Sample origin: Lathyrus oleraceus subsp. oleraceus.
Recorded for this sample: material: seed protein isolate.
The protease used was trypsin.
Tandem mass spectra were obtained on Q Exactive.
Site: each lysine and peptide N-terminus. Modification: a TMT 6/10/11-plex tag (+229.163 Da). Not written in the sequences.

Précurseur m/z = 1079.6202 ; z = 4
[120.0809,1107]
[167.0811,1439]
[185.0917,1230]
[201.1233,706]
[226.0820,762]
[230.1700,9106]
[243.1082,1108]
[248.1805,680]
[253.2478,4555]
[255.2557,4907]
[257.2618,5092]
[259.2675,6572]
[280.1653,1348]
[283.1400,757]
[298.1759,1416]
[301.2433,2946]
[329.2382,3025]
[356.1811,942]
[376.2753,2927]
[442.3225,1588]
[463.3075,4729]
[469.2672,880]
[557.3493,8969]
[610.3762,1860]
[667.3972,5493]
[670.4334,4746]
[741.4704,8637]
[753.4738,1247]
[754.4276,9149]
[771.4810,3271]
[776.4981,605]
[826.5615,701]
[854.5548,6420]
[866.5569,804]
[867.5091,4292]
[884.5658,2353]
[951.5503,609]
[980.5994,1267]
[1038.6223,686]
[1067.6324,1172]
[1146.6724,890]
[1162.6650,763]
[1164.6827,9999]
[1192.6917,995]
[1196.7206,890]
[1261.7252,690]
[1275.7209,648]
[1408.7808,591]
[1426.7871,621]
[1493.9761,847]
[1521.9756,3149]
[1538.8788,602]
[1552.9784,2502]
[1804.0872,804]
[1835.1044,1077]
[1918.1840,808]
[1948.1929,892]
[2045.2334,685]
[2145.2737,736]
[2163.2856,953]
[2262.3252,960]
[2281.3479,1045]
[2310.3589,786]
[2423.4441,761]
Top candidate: VLDLTIPVN[Deamidated]KPGQLQSFLLSGTQNQPSLLSGFSK
Confidence: likely, 75%
Competing matches: VLDLTIPVNKPGQ[Deamidated]LQSFLLSGTQNQPSLLSGFSK (long shot, 15%)
Localization is not certain.
Explained peaks, assuming the first: 1164.6827 is y9; 754.4276 is y5; 230.1700 is cleaved tag; 557.3493 is b3; 667.3972 is y4; 670.4334 is b4; 463.3075 is y2; 867.5091 is y6; 771.4810 is b5; 329.2382 is b1; 301.2433 is a1; 376.2753 is y1; 1552.9784 is b10; 884.5658 is b6; 610.3762 is y3; 442.3225 is b2; 167.0811 is int PS-H2O; 298.1759 is int PSL; 280.1653 is int PSL-H2O; 980.5994 is y7; 753.4738 is b5-H2O; 185.0917 is int PS; 1067.6324 is y8; 243.1082 is int QN; 120.0809 is imm. F; 1835.1044 is b13; 2163.2856 is b16; 1948.1929 is b14; 1146.6724 is y9-H2O; 866.5569 is b6-H2O; 2310.3589 is b17; 2423.4441 is b18; 283.1400 is int PGQ; 2145.2737 is b16-H2O; 201.1233 is int LS; 1038.6223 is b15++; 1275.7209 is y10-NH3